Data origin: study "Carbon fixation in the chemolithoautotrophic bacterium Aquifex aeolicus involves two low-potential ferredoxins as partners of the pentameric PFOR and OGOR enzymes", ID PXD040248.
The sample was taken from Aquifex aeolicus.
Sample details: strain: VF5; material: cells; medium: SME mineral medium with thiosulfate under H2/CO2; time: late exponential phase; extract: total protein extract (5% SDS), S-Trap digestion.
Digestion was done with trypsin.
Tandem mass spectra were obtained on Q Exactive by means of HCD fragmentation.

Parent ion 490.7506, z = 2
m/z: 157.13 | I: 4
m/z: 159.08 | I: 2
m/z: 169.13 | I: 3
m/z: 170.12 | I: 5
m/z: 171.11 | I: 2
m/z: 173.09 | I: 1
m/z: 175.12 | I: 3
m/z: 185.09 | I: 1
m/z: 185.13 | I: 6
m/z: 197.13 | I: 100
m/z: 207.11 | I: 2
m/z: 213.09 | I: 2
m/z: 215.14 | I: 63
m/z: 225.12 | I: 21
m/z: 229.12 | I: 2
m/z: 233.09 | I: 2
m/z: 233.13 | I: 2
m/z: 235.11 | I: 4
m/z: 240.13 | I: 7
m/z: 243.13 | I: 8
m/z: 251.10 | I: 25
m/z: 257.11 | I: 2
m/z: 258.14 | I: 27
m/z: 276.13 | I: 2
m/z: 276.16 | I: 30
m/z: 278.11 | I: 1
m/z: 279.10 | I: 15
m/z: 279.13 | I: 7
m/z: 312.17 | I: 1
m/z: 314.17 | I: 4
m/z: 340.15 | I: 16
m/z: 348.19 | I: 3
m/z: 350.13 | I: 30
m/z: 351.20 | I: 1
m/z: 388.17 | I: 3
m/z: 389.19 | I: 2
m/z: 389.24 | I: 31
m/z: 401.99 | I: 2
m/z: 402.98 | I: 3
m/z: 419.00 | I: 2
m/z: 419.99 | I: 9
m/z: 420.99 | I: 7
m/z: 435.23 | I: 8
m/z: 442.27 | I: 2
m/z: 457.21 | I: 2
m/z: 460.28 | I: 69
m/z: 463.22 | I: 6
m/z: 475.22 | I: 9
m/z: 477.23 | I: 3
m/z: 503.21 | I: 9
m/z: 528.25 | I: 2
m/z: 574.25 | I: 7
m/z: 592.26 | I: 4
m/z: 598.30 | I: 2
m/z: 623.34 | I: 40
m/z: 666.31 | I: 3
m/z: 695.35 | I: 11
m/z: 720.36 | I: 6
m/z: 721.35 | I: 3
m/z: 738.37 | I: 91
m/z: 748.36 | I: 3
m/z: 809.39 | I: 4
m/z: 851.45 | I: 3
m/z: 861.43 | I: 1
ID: EIDYALEK - 99%
Molecular formula: C44H69N9O16 | Theoretical neutral mass: 979.4862 Da | Error: +0.4 ppm | Explained intensity: 71% | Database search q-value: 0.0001 | Protein: Uncharacterized protein aq_250 (aq_250, O66611) | Residues: 70-77 | Neutral mass: 979.487 Da | Residues whose order the peaks leave open: E7-K8
Assigned peaks:
m/z: 157.13 | I: 4 = internal AL-28
m/z: 159.08 | I: 2 = unassigned
m/z: 169.13 | I: 3 = unassigned
m/z: 170.12 | I: 5 = unassigned
m/z: 171.11 | I: 2 = unassigned
m/z: 173.09 | I: 1 = unassigned
m/z: 175.12 | I: 3 = unassigned
m/z: 185.09 | I: 1 = unassigned
m/z: 185.13 | I: 6 = internal AL
m/z: 197.13 | I: 100 = unassigned
m/z: 207.11 | I: 2 = internal YA-28
m/z: 213.09 | I: 2 = unassigned
m/z: 215.14 | I: 63 = a2
m/z: 225.12 | I: 21 = b2-18
m/z: 229.12 | I: 2 = internal ID
m/z: 233.09 | I: 2 = unassigned
m/z: 233.13 | I: 2 = unassigned
m/z: 235.11 | I: 4 = internal YA
m/z: 240.13 | I: 7 = unassigned
m/z: 243.13 | I: 8 = b2
m/z: 251.10 | I: 25 = internal DY-28
m/z: 257.11 | I: 2 = unassigned
m/z: 258.14 | I: 27 = y2-18
m/z: 276.13 | I: 2 = unassigned
m/z: 276.16 | I: 30 = y2
m/z: 278.11 | I: 1 = unassigned
m/z: 279.10 | I: 15 = internal DY
m/z: 279.13 | I: 7 = unassigned
m/z: 312.17 | I: 1 = y5(2+)
m/z: 314.17 | I: 4 = internal ALE
m/z: 340.15 | I: 16 = b3-18
m/z: 348.19 | I: 3 = unassigned
m/z: 350.13 | I: 30 = internal DYA
m/z: 351.20 | I: 1 = unassigned
m/z: 388.17 | I: 3 = unassigned
m/z: 389.19 | I: 2 = unassigned
m/z: 389.24 | I: 31 = y3
m/z: 401.99 | I: 2 = unassigned
m/z: 402.98 | I: 3 = unassigned
m/z: 419.00 | I: 2 = unassigned
m/z: 419.99 | I: 9 = unassigned
m/z: 420.99 | I: 7 = unassigned
m/z: 435.23 | I: 8 = unassigned
m/z: 442.27 | I: 2 = y4-18
m/z: 457.21 | I: 2 = unassigned
m/z: 460.28 | I: 69 = y4
m/z: 463.22 | I: 6 = internal IDYA
m/z: 475.22 | I: 9 = unassigned
m/z: 477.23 | I: 3 = internal YALE
m/z: 503.21 | I: 9 = b4-18
m/z: 528.25 | I: 2 = unassigned
m/z: 574.25 | I: 7 = b5-18
m/z: 592.26 | I: 4 = b5
m/z: 598.30 | I: 2 = unassigned
m/z: 623.34 | I: 40 = y5
m/z: 666.31 | I: 3 = unassigned
m/z: 695.35 | I: 11 = unassigned
m/z: 720.36 | I: 6 = y6-18
m/z: 721.35 | I: 3 = unassigned
m/z: 738.37 | I: 91 = y6
m/z: 748.36 | I: 3 = unassigned
m/z: 809.39 | I: 4 = unassigned
m/z: 851.45 | I: 3 = y7
m/z: 861.43 | I: 1 = unassigned